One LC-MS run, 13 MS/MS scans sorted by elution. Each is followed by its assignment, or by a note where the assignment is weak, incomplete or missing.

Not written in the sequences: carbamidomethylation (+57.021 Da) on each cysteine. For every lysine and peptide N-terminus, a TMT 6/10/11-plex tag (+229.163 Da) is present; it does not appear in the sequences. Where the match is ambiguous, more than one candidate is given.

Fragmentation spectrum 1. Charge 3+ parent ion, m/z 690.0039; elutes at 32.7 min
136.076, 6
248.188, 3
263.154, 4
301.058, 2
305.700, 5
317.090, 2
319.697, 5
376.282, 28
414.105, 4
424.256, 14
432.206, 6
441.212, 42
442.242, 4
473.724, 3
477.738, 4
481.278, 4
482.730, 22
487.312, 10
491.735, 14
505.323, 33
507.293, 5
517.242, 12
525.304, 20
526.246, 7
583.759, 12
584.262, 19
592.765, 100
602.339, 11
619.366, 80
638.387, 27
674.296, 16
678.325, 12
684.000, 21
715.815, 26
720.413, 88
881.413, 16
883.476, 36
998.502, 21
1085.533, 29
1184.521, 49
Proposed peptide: GHTLY[+79.9663]TSDYTNEK as its M+1 isotope
Confidence: 0.99
Molecular formula: C82[13C]8H138N19[15N]2O32P
Interpreted peaks:
136.076, 6 Y immonium
248.188, 3 unassigned
263.154, 4 b3^2
301.058, 2 unassigned
305.700, 5 unassigned
317.090, 2 unassigned
319.697, 5 b4^2
376.282, 28 y1
414.105, 4 unassigned
424.256, 14 b2
432.206, 6 b5-H2O^2
441.212, 42 b5^2
442.242, 4 y5^2
473.724, 3 unassigned
477.738, 4 unassigned
481.278, 4 unassigned
482.730, 22 b6-H2O^2
487.312, 10 y2-H2O
491.735, 14 b6^2
505.323, 33 y2
507.293, 5 b3-H2O
517.242, 12 unassigned
525.304, 20 b3
526.246, 7 b7-H2O^2
583.759, 12 b8-H2O^2
584.262, 19 b8-H2O^2 iso1
592.765, 100 b8^2
602.339, 11 y3-NH3
619.366, 80 y3
638.387, 27 b4
674.296, 16 b9^2
678.325, 12 unassigned
684.000, 21 p-NH3^3
715.815, 26 b10-H2O^2
720.413, 88 y4
881.413, 16 b5
883.476, 36 y5
998.502, 21 y6
1085.533, 29 y7
1184.521, 49 b8

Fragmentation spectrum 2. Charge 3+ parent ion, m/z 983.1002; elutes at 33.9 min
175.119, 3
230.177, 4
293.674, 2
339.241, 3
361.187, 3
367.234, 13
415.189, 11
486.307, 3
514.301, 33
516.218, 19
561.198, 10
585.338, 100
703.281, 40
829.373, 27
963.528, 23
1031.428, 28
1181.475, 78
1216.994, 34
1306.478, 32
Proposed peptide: HFAPPTTPCSTDVCDSDY[+79.9663]APSRR as its M+1 isotope
Confidence: 0.90
Molecular formula: C118[13C]4H186N34[15N]O44PS2
Interpreted peaks:
175.119, 3 y1
230.177, 4 unassigned
293.674, 2 y5^2
339.241, 3 unassigned
361.187, 3 unassigned
367.234, 13 unassigned
415.189, 11 y6^2
486.307, 3 a2
514.301, 33 b2
516.218, 19 y8^2
561.198, 10 internal PCSTD
585.338, 100 b3
703.281, 40 y11^2
829.373, 27 y6
963.528, 23 b7-H2O
1031.428, 28 y8
1181.475, 78 y20^2
1216.994, 34 y21^2
1306.478, 32 y10

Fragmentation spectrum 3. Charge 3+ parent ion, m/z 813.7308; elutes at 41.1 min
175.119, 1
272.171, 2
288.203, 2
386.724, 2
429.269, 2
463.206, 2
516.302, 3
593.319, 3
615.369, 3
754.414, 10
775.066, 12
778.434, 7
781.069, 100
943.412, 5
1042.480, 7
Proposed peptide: AQSPSY[+79.9663]VISTGVS[+79.9663]PSRGSLR as its M+1 isotope
Confidence: 0.50
Close rivals: AQSPSY[+79.9663]VIS[+79.9663]TGVSPSRGSLR as its M+1 isotope [0.15]; AQSPSY[+79.9663]VIST[+79.9663]GVSPSRGSLR as its M+1 isotope [0.15]
Localization is not certain.
Interpreted peaks for the leading candidate:
175.119, 1 y1
272.171, 2 unassigned
288.203, 2 y2
386.724, 2 y7^2
429.269, 2 b2
463.206, 2 unassigned
516.302, 3 b3
593.319, 3 y12-H3PO4^2
615.369, 3 unassigned
754.414, 10 unassigned
775.066, 12 unassigned
778.434, 7 unassigned
781.069, 100 unassigned
943.412, 5 b6
1042.480, 7 b7

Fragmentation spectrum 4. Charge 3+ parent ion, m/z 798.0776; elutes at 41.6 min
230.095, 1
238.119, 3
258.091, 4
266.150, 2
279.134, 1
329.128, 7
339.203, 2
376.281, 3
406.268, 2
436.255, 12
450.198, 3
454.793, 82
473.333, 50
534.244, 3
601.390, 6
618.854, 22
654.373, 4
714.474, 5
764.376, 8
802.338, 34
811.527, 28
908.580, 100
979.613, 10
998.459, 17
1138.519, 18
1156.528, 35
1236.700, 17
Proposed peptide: Y[+79.9663]ITDPVSAPCAPPLQPK
Confidence: 0.50
Close rivals: YIT[+79.9663]DPVSAPCAPPLQPK [0.25]; YITDPVS[+79.9663]APCAPPLQPK [0.15]
Localization is not certain.
Interpreted peaks for the leading candidate:
230.095, 1 internal PC-CO
238.119, 3 unassigned
258.091, 4 internal PC
266.150, 2 internal APP
279.134, 1 unassigned
329.128, 7 internal APC
339.203, 2 internal PLQ
376.281, 3 y1
406.268, 2 y5^2
436.255, 12 internal PPLQ
450.198, 3 unassigned
454.793, 82 y6^2
473.333, 50 y2
534.244, 3 unassigned
601.390, 6 y3
618.854, 22 y9^2
654.373, 4 y10^2
714.474, 5 y4
764.376, 8 unassigned
802.338, 34 unassigned
811.527, 28 y5
908.580, 100 y6
979.613, 10 y7
998.459, 17 unassigned
1138.519, 18 unassigned
1156.528, 35 unassigned
1236.700, 17 y9

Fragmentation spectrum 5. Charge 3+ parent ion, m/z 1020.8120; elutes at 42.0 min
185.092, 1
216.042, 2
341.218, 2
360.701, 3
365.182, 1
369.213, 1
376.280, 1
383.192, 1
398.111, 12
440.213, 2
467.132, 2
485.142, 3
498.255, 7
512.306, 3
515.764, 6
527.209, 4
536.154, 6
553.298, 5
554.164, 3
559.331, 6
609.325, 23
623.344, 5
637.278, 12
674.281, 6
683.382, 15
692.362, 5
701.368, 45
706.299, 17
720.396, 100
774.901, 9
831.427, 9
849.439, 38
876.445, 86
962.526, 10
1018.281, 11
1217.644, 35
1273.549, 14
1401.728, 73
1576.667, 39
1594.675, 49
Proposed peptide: M[+15.9949]QAY[+79.9663]SNPGYSSFPSPTGLEPSCK as its M+1 isotope
Confidence: 0.55
Close rivals: M[+15.9949]QAYS[+79.9663]NPGYSSFPSPTGLEPSCK as its M+1 isotope [0.15]; M[+15.9949]QAYSNPGY[+79.9663]SSFPSPTGLEPSCK as its M+1 isotope [0.10]
Localization is not certain.
Interpreted peaks for the leading candidate:
185.092, 1 internal PS
216.042, 2 Y(ph) immonium
341.218, 2 unassigned
360.701, 3 y4^2
365.182, 1 unassigned
369.213, 1 internal PTGL
376.280, 1 y1
383.192, 1 internal PSPT
398.111, 12 unassigned
440.213, 2 internal PSPTG
467.132, 2 unassigned
485.142, 3 unassigned
498.255, 7 internal PTGLE
512.306, 3 b3-CH4SO
515.764, 6 unassigned
527.209, 4 unassigned
536.154, 6 unassigned
553.298, 5 internal PSPTGL
554.164, 3 unassigned
559.331, 6 unassigned
609.325, 23 y9^2
623.344, 5 y3
637.278, 12 unassigned
674.281, 6 unassigned
683.382, 15 unassigned
692.362, 5 y11-H2O^2
701.368, 45 y11^2
706.299, 17 unassigned
720.396, 100 y4
774.901, 9 y12^2
831.427, 9 y5-H2O
849.439, 38 y5
876.445, 86 unassigned
962.526, 10 y6
1018.281, 11 unassigned
1217.644, 35 y9
1273.549, 14 b9-CH4SO
1401.728, 73 y11
1576.667, 39 unassigned
1594.675, 49 unassigned

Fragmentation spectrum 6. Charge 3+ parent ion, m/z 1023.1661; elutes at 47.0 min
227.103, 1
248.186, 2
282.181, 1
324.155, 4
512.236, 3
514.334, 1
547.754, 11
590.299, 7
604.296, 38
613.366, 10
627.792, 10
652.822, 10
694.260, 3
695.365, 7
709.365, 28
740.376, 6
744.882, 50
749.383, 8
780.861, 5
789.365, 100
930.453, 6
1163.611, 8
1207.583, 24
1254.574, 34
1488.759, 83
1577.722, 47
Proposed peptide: AGRHEY[+79.9663]ALPLAPPEPEY[+79.9663]ATPIVER as its M+2 isotope
Confidence: 0.85
Molecular formula: C130[13C]4H208N33[15N]O44P2
Interpreted peaks:
227.103, 1 internal PE
248.186, 2 unassigned
282.181, 1 internal ALP
324.155, 4 internal PPE
512.236, 3 b6^2
514.334, 1 b3
547.754, 11 b7^2
590.299, 7 unassigned
604.296, 38 b8^2
613.366, 10 y5
627.792, 10 y10^2
652.822, 10 b9^2
694.260, 3 unassigned
695.365, 7 unassigned
709.365, 28 b10^2
740.376, 6 unassigned
744.882, 50 b11^2
749.383, 8 unassigned
780.861, 5 y13-NH3^2
789.365, 100 y13^2
930.453, 6 unassigned
1163.611, 8 unassigned
1207.583, 24 b8
1254.574, 34 y10
1488.759, 83 b11
1577.722, 47 y13

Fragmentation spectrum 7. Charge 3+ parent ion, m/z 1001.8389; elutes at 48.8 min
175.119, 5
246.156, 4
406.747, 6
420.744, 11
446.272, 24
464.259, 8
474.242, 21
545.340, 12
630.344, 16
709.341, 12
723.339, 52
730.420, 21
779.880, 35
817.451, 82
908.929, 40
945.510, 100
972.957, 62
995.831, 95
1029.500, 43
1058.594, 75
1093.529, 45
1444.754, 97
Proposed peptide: EDRPISFY[+79.9663]QLGSNQLQSNAVSLAR as its M+1 isotope
Confidence: 0.98
Molecular formula: C124[13C]4H206N36[15N]O44P
Interpreted peaks:
175.119, 5 y1
246.156, 4 y2
406.747, 6 unassigned
420.744, 11 b5^2
446.272, 24 y4
464.259, 8 b6^2
474.242, 21 b2
545.340, 12 y5
630.344, 16 b3
709.341, 12 unassigned
723.339, 52 b9^2
730.420, 21 y7
779.880, 35 b10^2
817.451, 82 y8
908.929, 40 b13^2
945.510, 100 y9
972.957, 62 b14^2
995.831, 95 p-NH3^3
1029.500, 43 b15^2
1058.594, 75 y10
1093.529, 45 b16^2
1444.754, 97 y14

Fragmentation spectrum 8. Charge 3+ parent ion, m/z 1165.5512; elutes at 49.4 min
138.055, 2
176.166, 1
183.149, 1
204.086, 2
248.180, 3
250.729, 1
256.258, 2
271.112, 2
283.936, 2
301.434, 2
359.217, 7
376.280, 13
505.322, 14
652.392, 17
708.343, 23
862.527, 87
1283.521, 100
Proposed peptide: EGYESSGNDDYRGSY[+79.9663]NTVLSQPLFEK as its M+1 isotope
Confidence: 0.30
Close rivals: EGYESSGNDDYRGSYNTVLS[+79.9663]QPLFEK as its M+1 isotope [0.15]; EGYESSGNDDY[+79.9663]RGSYNTVLSQPLFEK as its M+1 isotope [0.10]; EGYESSGNDDYRGSYNT[+79.9663]VLSQPLFEK as its M+1 isotope [0.10]
Localization is not certain.
Interpreted peaks for the leading candidate:
138.055, 2 unassigned
176.166, 1 unassigned
183.149, 1 unassigned
204.086, 2 unassigned
248.180, 3 unassigned
250.729, 1 unassigned
256.258, 2 unassigned
271.112, 2 unassigned
283.936, 2 unassigned
301.434, 2 unassigned
359.217, 7 b1
376.280, 13 y1
505.322, 14 y2
652.392, 17 y3
708.343, 23 b4
862.527, 87 y5
1283.521, 100 b10

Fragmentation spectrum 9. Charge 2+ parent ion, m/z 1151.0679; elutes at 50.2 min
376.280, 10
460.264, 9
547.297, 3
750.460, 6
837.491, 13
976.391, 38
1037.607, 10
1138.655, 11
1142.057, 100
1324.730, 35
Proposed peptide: TESAY[+79.9663]DWTSLSSSSIK as its M+1 isotope
Confidence: 0.95
Molecular formula: C92[13C]8H157N20[15N]2O37P
Interpreted peaks:
376.280, 10 y1
460.264, 9 b2
547.297, 3 b3
750.460, 6 y5
837.491, 13 y6
976.391, 38 b6
1037.607, 10 y8
1138.655, 11 y9
1142.057, 100 p-NH3^2
1324.730, 35 y10

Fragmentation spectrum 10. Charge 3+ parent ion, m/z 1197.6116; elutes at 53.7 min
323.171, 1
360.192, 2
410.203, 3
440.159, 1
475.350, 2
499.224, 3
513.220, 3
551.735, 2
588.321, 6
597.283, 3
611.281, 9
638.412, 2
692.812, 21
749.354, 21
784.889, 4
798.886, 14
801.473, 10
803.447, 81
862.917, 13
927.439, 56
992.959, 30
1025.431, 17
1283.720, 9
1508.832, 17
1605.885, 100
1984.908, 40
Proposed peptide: VSGDY[+79.9663]GHPVYIVQEMPPQSPANIYYKV as its M+1 isotope
Confidence: 0.90
Molecular formula: C157[13C]8H248N35[15N]2O48PS
Interpreted peaks:
323.171, 1 internal PPQ
360.192, 2 internal PVY
410.203, 3 internal PPQS
440.159, 1 unassigned
475.350, 2 unassigned
499.224, 3 unassigned
513.220, 3 b7^2
551.735, 2 unassigned
588.321, 6 b4
597.283, 3 unassigned
611.281, 9 b9^2
638.412, 2 y3
692.812, 21 b10^2
749.354, 21 b11^2
784.889, 4 unassigned
798.886, 14 b12^2
801.473, 10 y4
803.447, 81 y12^2
862.917, 13 b13^2
927.439, 56 b14^2
992.959, 30 b15^2
1025.431, 17 b7
1283.720, 9 y9
1508.832, 17 y11
1605.885, 100 y12
1984.908, 40 b15

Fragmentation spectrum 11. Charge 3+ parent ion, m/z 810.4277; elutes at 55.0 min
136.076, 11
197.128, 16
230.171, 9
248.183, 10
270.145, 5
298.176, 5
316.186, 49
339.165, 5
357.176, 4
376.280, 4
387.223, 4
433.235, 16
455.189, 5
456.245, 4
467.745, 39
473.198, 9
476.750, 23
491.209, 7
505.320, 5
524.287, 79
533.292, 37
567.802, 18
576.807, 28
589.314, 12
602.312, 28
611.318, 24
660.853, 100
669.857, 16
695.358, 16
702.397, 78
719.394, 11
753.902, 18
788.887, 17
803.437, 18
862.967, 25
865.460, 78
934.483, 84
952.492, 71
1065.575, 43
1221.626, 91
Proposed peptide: QSSGLYSLSSVVSVTSSSQPVT
Confidence: 0.90
Molecular formula: C101[13C]4H174N25[15N]O39
Interpreted peaks:
136.076, 11 Y immonium
197.128, 16 internal PV
230.171, 9 whole tag
248.183, 10 unassigned
270.145, 5 unassigned
298.176, 5 y3-H2O
316.186, 49 y3
339.165, 5 unassigned
357.176, 4 unassigned
376.280, 4 unassigned
387.223, 4 internal LSSV
433.235, 16 unassigned
455.189, 5 unassigned
456.245, 4 unassigned
467.745, 39 unassigned
473.198, 9 unassigned
476.750, 23 unassigned
491.209, 7 unassigned
505.320, 5 unassigned
524.287, 79 unassigned
533.292, 37 unassigned
567.802, 18 unassigned
576.807, 28 unassigned
589.314, 12 b4
602.312, 28 unassigned
611.318, 24 unassigned
660.853, 100 unassigned
669.857, 16 unassigned
695.358, 16 unassigned
702.397, 78 b5
719.394, 11 unassigned
753.902, 18 unassigned
788.887, 17 unassigned
803.437, 18 unassigned
862.967, 25 unassigned
865.460, 78 b6
934.483, 84 b7-H2O
952.492, 71 b7
1065.575, 43 b8
1221.626, 91 b10-H2O

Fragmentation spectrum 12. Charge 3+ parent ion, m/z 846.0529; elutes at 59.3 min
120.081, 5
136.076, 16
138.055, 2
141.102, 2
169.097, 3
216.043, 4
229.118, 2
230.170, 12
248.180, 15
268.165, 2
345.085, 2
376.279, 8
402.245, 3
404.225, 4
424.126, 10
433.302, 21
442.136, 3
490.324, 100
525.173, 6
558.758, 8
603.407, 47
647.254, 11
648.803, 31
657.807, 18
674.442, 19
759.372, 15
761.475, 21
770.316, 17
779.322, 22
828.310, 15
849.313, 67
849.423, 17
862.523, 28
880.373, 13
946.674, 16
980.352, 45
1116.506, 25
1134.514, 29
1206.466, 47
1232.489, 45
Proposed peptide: FLEDDT[+79.9663]SDPTY[+79.9663]TSALGGK as its M+1 isotope
Confidence: 0.45
Close rivals: FLEDDTS[+79.9663]DPTY[+79.9663]TSALGGK as its M+1 isotope [0.40]; FLEDDT[+79.9663]SDPT[+79.9663]YTSALGGK as its M+1 isotope [0.05]; FLEDDTS[+79.9663]DPT[+79.9663]YTSALGGK as its M+1 isotope [0.05]
Localization is not certain.
Interpreted peaks for the leading candidate:
120.081, 5 F immonium
136.076, 16 Y immonium
138.055, 2 unassigned
141.102, 2 unassigned
169.097, 3 unassigned
216.043, 4 Y(ph) immonium
229.118, 2 unassigned
230.170, 12 whole tag
248.180, 15 unassigned
268.165, 2 unassigned
345.085, 2 internal TY[+79.9663]
376.279, 8 y1
402.245, 3 unassigned
404.225, 4 unassigned
424.126, 10 internal PTY[+79.9663]-H2O
433.302, 21 y2
442.136, 3 internal PTY[+79.9663]
490.324, 100 b2
525.173, 6 unassigned
558.758, 8 unassigned
603.407, 47 y4
647.254, 11 unassigned
648.803, 31 unassigned
657.807, 18 unassigned
674.442, 19 y5
759.372, 15 unassigned
761.475, 21 y6
770.316, 17 unassigned
779.322, 22 unassigned
828.310, 15 unassigned
849.313, 67 unassigned
849.423, 17 b5
862.523, 28 y7
880.373, 13 unassigned
946.674, 16 unassigned
980.352, 45 unassigned
1116.506, 25 unassigned
1134.514, 29 b8-H3PO4
1206.466, 47 unassigned
1232.489, 45 b8

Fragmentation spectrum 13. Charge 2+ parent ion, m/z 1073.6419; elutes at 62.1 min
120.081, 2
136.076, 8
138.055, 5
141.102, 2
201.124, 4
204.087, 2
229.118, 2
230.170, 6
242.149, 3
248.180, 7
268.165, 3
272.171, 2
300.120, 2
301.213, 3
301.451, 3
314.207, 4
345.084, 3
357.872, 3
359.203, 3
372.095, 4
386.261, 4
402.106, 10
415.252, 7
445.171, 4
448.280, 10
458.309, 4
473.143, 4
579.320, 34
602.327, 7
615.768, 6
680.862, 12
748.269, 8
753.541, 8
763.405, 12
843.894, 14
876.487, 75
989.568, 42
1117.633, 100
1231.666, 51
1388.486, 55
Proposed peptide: no confident match

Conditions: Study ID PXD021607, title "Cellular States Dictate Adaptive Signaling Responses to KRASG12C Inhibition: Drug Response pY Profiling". Taxonomy: Homo sapiens. Proteins were subjected to digestion with trypsin. Note that the instrument was Q Exactive.